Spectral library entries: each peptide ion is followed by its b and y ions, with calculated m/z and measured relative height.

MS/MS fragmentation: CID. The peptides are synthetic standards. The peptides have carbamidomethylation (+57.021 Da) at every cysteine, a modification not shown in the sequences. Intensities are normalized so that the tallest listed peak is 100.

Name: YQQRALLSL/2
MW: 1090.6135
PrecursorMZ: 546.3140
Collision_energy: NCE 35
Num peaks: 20
219.134 47 y2
288.648 1 b4^2+
292.129 14 b2
332.218 15 y3
380.709 3 b6^2+
400.753 1 y7^2+
420.188 3 b3
437.251 23 b7^2+
445.302 4 y4
464.782 3 y8^2+
480.767 71 b8^2+
516.339 3 y5
576.289 5 b4
647.326 7 b5
672.440 5 y6
760.410 45 b6
800.499 28 y7
873.494 100 b7
928.557 1 y8
960.526 4 b8

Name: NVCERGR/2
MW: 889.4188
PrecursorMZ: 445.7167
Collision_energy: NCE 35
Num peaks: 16
175.119 21 y1
214.119 16 b2
232.140 32 y2
259.146 5 y4^2+
330.150 5 b5^2+
339.161 28 y5^2+
358.661 10 b6^2+
374.149 38 b3
388.242 100 y3
388.695 100 y6^2+
503.192 16 b4
517.284 14 y4
659.293 11 b5
677.315 30 y5
716.314 24 b6
776.383 2 y6

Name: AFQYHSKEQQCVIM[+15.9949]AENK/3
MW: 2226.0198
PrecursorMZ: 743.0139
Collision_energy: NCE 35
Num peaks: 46
219.113 4 b2
231.121 1 y4^2+
261.156 19 y2
324.150 1 b5^2+
347.171 15 b3
361.181 1 y6^2+
390.198 4 y3
410.715 1 y7^2+
461.235 15 y4
490.731 2 y8^2+
496.235 2 b8^2+
510.235 10 b4
554.760 5 y9^2+
560.265 9 b9^2+
608.271 32 y5
618.789 4 y10^2+
624.294 15 b10^2+
647.294 28 b5
704.309 26 b11^2+
734.326 51 b6
747.358 1 y12^2+
753.843 20 b12^2+
790.874 67 y13^2+
810.385 29 b13^2+
820.423 30 y7
859.403 89 y14^2+
862.421 11 b7
883.903 22 b14^2+
919.422 15 b15^2+
940.935 100 y15^2+
980.454 37 y8
983.943 55 b16^2+
991.463 6 b8
1004.964 27 y16^2+
1078.499 1 y17^2+
1108.513 9 y9
1119.522 8 b9
1236.571 2 y10
1247.580 5 b10
1365.614 2 y11
1407.611 1 b11
1493.709 1 y12
1506.679 2 b12
1580.741 1 y13
1619.763 2 b13
1717.800 1 y14

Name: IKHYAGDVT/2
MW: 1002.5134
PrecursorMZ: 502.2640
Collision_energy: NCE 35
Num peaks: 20
219.134 4 y2
242.186 4 b2
271.658 1 b4^2+
307.176 1 b5^2+
334.161 1 y3
335.687 1 b6^2+
379.245 2 b3
391.182 1 y4
393.201 12 b7^2+
442.735 100 b8^2+
445.722 2 y8^2+
462.219 3 y5
542.309 5 b4
613.346 6 b5
625.283 3 y6
670.367 2 b6
762.342 11 y7
785.394 11 b7
884.462 10 b8
890.437 1 y8

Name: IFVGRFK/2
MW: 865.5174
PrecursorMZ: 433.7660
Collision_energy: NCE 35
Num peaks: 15
147.113 1 y1
254.156 1 y4^2+
261.160 35 b2
287.179 1 b5^2+
294.181 1 y2
303.690 9 y5^2+
360.228 3 b3
377.224 24 y6^2+
417.250 1 b4
450.282 1 y3
507.304 27 y4
573.351 2 b5
606.372 100 y5
720.419 3 b6
753.441 11 y6

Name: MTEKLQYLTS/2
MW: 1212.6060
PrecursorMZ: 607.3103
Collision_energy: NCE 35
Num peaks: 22
207.098 21 y2
233.095 5 b2
302.162 3 b5^2+
320.182 6 y3
362.138 2 b3
366.191 1 b6^2+
447.723 6 b7^2+
483.245 29 y4
490.233 22 b4
491.266 2 y8^2+
504.265 25 b8^2+
554.789 100 b9^2+
603.317 1 b5
611.304 1 y5
724.388 4 y6
731.376 51 b6
852.483 5 y7
894.439 23 b7
981.525 13 y8
1007.523 65 b8
1082.573 4 y9
1108.571 3 b9

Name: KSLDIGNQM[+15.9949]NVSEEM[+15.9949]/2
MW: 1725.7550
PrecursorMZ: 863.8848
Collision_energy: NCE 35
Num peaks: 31
295.096 10 y2
329.218 3 b3
424.138 3 y3
444.245 13 b4
502.247 1 b9^2+
511.170 45 y4
557.329 29 b5
559.269 3 b10^2+
608.803 3 b11^2+
610.239 8 y5
614.351 6 b6
652.319 3 b12^2+
716.840 6 b13^2+
724.282 15 y6
728.394 10 b7
781.362 51 b14^2+
856.452 5 b8
871.317 2 y7
999.376 8 y8
1003.488 16 b9
1113.419 7 y9
1117.531 13 b10
1170.440 38 y10
1216.599 100 b11
1283.524 16 y11
1303.631 19 b12
1398.551 9 y12
1432.674 31 b13
1511.635 2 y13
1561.716 10 b14
1598.667 1 y14

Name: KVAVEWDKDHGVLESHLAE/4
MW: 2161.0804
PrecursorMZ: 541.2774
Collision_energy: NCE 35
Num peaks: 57
219.098 23 y2
228.171 2 b2
235.124 3 y4^2+
264.163 2 b5^2+
299.208 3 b3
319.512 1 b8^3+
332.182 7 y3
343.161 4 y6^2+
357.203 4 b6^2+
364.521 1 y10^3+
398.276 16 b4
399.703 25 y7^2+
403.540 11 b10^3+
422.547 27 b11^3+
445.561 7 y12^3+
449.237 11 y8^2+
455.570 42 b12^3+
469.241 12 y4
483.904 26 y13^3+
493.265 17 b13^3+
527.319 54 b5
536.277 1 b9^2+
536.279 1 b14^3+
545.930 5 y14^3+
546.278 5 y10^2+
556.273 24 y5
565.290 4 b15^3+
603.791 2 y11^2+
610.976 34 b16^3+
621.967 7 y16^3+
633.317 58 b11^2+
645.646 55 y17^3+
648.671 31 b17^3+
678.669 100 y18^3+
682.852 42 b12^2+
685.315 39 y6
713.398 6 b6
725.352 16 y13^2+
739.394 28 b13^2+
798.399 72 y7
803.915 8 b14^2+
818.392 9 y14^2+
828.425 6 b7
847.431 10 b15^2+
882.913 3 y15^2+
897.468 4 y8
915.960 18 b16^2+
932.447 5 y16^2+
954.489 8 y9
956.520 1 b8
972.502 1 b17^2+
1017.500 1 y18^2+
1071.547 1 b9
1091.548 1 y10
1206.575 1 y11
1334.670 1 y12
1449.697 1 y13

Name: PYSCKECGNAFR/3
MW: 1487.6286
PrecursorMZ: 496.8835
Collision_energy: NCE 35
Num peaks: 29
175.119 1 y1
197.116 1 y3^2+
261.123 7 b2
318.644 1 b5^2+
322.187 2 y2
348.155 2 b3
362.663 1 y6^2+
383.165 2 b6^2+
393.224 2 y3
427.185 1 y7^2+
463.181 1 b7^2+
491.232 44 y8^2+
491.691 1 b8^2+
507.267 1 y4
508.186 1 b4
548.713 1 b9^2+
564.289 4 y5
571.247 3 y9^2+
584.232 1 b10^2+
614.763 100 y10^2+
636.281 1 b5
657.766 1 b11^2+
696.295 42 y11^2+
724.320 4 y6
765.324 1 b6
853.362 3 y7
925.354 1 b7
981.457 1 y8
982.376 1 b8